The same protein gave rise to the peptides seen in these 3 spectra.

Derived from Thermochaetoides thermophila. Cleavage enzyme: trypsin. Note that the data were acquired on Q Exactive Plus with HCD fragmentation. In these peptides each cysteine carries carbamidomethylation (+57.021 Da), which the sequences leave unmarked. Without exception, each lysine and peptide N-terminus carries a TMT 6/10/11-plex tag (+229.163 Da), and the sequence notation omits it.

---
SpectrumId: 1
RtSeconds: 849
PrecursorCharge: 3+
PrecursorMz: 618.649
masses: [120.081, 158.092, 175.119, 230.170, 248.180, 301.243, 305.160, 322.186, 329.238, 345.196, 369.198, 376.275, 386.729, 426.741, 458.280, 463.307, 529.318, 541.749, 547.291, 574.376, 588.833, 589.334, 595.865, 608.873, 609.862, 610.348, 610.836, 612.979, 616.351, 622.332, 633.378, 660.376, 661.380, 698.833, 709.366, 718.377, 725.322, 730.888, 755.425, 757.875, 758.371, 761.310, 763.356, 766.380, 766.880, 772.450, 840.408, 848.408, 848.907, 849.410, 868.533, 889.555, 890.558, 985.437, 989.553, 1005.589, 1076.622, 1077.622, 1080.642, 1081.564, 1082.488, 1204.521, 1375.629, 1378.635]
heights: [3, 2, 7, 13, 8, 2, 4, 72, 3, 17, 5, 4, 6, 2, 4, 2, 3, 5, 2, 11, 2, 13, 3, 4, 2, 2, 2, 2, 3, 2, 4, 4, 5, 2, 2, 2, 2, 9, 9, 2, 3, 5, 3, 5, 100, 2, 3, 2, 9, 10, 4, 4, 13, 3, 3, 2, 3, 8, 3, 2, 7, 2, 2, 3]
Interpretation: VEASRPPYNSSDFR
P(correct): 0.99
Peak labels:
b12++ 766.880
y2 322.186
tag ion 230.170
b5-NH3 755.425
y1 175.119
y9 1082.488
b5++ 386.729
y9++ 541.749
y2-NH3 305.160
b2 458.280
imm. F 120.081
y8 985.437
b3 529.318
b4 616.351
y13++ 763.356
b13++ 840.408
b1 329.238
b12-NH3++ 758.371
y6 725.322
y12++ 698.833
b6-NH3++ 426.741
b12-H2O++ 757.875
y1-NH3 158.092
a1 301.243
b11++ 709.366
b5 772.450
b9++ 622.332
p-NH3+++ 612.979

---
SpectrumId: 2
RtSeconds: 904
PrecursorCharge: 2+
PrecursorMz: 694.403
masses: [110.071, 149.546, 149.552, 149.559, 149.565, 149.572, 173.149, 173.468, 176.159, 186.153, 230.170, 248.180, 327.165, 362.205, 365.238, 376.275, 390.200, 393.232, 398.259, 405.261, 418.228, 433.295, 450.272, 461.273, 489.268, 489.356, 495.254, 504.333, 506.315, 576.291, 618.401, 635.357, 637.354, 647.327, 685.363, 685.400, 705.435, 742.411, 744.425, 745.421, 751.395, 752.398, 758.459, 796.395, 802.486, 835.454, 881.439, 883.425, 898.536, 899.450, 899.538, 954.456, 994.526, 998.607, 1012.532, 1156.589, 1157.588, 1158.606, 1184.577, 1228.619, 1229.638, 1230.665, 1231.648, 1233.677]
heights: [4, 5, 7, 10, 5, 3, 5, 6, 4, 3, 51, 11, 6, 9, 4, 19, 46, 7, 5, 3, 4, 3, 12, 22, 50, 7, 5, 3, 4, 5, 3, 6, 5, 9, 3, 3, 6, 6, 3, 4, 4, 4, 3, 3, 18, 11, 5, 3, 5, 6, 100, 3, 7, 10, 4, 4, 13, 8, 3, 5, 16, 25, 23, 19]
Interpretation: CVPPSEIK
P(correct): 0.99
Peak labels:
y6 899.538
tag ion 230.170
b2 489.268
b1 390.200
a2 461.273
y1 376.275
y5 802.486
y6++ 450.272
y7 998.607
a1 362.205
y2 489.356
y5-NH3++ 393.232
b7-H2O 994.526
b6 899.450
y4 705.435
b6-H2O 881.439
b5-H2O 752.398
b7 1012.532
p-H2O++ 685.400
y3 618.401

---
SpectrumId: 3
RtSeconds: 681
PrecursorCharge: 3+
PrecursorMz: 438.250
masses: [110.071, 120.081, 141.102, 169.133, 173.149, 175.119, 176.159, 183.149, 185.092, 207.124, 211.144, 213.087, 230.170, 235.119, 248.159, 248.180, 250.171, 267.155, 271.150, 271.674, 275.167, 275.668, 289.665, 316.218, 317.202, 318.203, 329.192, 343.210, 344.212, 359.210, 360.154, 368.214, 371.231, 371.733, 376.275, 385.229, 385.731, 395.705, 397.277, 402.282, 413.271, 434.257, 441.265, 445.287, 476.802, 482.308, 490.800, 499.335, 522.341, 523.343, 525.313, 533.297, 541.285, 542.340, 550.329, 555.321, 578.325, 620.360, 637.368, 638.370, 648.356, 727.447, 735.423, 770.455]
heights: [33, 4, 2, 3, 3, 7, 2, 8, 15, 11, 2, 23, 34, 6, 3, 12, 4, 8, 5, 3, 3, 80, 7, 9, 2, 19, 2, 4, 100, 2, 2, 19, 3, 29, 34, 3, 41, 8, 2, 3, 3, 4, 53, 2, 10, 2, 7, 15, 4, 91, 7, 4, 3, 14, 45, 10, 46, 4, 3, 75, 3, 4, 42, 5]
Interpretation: NPHPDFK
P(correct): 0.99
Peak labels:
b1 344.212
y2 523.343
y3 638.370
b2 441.265
b3 578.325
a3 550.329
y4 735.423
y1 376.275
tag ion 230.170
imm. H 110.071
internal-PD 213.087
y4++ 368.214
internal-PD-CO 185.092
internal-PH-CO 207.124
a1 316.218
b5++ 395.705
b3++ 289.665
internal-PH 235.119
y3-H2O 620.360
imm. F 120.081
a2 413.271
y4-H2O++ 359.210
internal-PDF 360.154

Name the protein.
Putative FMN binding protein (CTHT_0022230, G0S418, Chaetomium thermophilum).

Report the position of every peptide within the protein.
NPHPDFK (16-22), VEASRPPYNSSDFR (24-37), CVPPSEIK (75-82).

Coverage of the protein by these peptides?
29 of 317 residues covered (9%).